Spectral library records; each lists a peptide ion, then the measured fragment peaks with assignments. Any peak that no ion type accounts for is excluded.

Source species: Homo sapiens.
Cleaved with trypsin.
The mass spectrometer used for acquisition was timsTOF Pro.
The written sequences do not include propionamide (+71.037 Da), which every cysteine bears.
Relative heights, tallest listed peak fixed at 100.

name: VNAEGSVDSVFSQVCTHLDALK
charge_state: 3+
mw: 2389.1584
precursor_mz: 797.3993
moz: [540.242,643.334,696.403,716.870,717.365,809.918,867.426,960.471,971.496,972.501,988.988,1053.499,1054.009,1070.562,1089.029,1089.535,1285.651,1432.721]
i: [21,16,39,18,24,17,42,27,43,47,89,17,42,26,40,100,28,26]
assignment: ["b6-H2O","y11++","y6","y12++","y12++ iso1","y14++","y15++","y17++","y8","y8 iso1","y18++","y19++","y19++ iso1","y9","y20++","y20++ iso1","y11","y12"]
ID confidence: 99%

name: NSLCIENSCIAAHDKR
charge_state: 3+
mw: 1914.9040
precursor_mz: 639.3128
moz: [297.157,303.216,418.244,489.212,555.301,572.282,593.295,626.340,648.811,657.816,697.375,705.842,714.356,792.871,801.382,810.460,857.922,892.439,901.432,984.500]
i: [14,33,13,9,28,11,26,28,24,76,42,10,71,18,100,19,35,7,9,7]
assignment: ["b3-H2O","y2","y3","b4","y4","y14+++","y10++","y5","y11-H2O++","y11++","y6","y12-NH3++","y12++","y13-NH3++","y13++","y7","y14++","y15-H2O++","y15++","y8"]
ID confidence: 99%

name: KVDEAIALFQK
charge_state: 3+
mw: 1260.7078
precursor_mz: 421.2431
moz: [257.162,275.173,298.107,316.116,343.199,415.183,472.237,515.284,525.273,535.325,543.279,589.329,606.363,656.357,727.408]
i: [15,23,12,25,12,9,17,72,18,44,84,10,100,40,16]
assignment: ["y2-H2O","y2","int DEA-H2O","int DEA","b3","int VDEA","b4","a5","b5-H2O","y4","b5","y5-NH3","y5","b6","b7"]
ID confidence: 99%